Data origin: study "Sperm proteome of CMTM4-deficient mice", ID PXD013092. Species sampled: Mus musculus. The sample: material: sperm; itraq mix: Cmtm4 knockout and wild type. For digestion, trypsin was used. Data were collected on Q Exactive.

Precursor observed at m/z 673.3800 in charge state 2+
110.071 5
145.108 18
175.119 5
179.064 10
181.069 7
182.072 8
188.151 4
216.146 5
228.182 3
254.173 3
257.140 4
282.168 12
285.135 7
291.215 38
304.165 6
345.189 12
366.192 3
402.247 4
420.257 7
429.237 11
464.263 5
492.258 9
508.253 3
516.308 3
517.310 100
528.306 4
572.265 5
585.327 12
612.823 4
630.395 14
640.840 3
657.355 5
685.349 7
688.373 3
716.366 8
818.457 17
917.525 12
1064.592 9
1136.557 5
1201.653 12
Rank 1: [+144.1021]-HFVGMLPEK[+144.1021] (99%)
Chemical formula: C57[13C]6H100N14[15N]2O14S | Mass error: -1.0 ppm | Explained intensity: 69% | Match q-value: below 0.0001 | Protein match: Destrin (Dstn, Q9R0P5) | Position in protein: 70-78
Fragment annotation:
110.071: immonium H
145.108: intact tag
254.173: a1
282.168: b1
291.215: y1
304.165: int(FVG)
402.247: y2-H2O
420.257: y2
429.237: b2
517.310: y3
528.306: b3
585.327: b4
630.395: y4
688.373: a5
716.366: b5
818.457: y6
917.525: y7
1064.592: y8